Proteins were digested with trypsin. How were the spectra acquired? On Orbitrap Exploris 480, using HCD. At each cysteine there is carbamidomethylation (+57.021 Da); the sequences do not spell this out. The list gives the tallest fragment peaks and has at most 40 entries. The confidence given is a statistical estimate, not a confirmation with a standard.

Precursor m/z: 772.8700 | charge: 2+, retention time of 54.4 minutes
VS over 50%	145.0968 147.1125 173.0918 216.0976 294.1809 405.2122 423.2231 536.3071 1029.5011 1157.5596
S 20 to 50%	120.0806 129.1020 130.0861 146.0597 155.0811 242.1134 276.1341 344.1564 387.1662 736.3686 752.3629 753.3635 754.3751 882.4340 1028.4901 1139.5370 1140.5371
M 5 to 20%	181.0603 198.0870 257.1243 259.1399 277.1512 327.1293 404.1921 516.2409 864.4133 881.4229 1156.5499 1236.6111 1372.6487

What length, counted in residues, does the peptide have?
It has 12 residues.

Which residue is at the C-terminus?
Lysine, i.e. K.

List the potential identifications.
ATSQQFQW(diox)IEFK (0.90)

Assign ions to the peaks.
y1 147.1125, y2 294.1809, y3 423.2231, y4 536.3071, y5 754.3751, y6 882.4340, y7 1029.5011, y8 1157.5596, y10 1372.6487, b2 173.0918, b5 516.2409, y1-H2O 129.1020, y1-NH3 130.0861, y2-NH3 277.1512, y3-H2O 405.2122, y5-H2O 736.3686, y8-NH3 1140.5371, b2-H2O 155.0811, b3-H2O 242.1134, a2 145.0968, internal-SQ-H2O 198.0870, internal-SQ 216.0976, internal-QQ 257.1243, internal-QF 276.1341, internal-SQQ 344.1564, internal-QQF 404.1921, imm(F) 120.0806

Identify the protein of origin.
Cruciferin CRU4 (CRU4, P33522, Brassica napus), residues 390 to 401; it is shared, with other genes numbering 5.

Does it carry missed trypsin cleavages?
Zero.

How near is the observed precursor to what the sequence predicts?
Compared with the calculated m/z (772.8726), the error amounts to -3.4 ppm.

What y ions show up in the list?
y1, y2, y3, y4, y5, y6, y7, y8 and y10.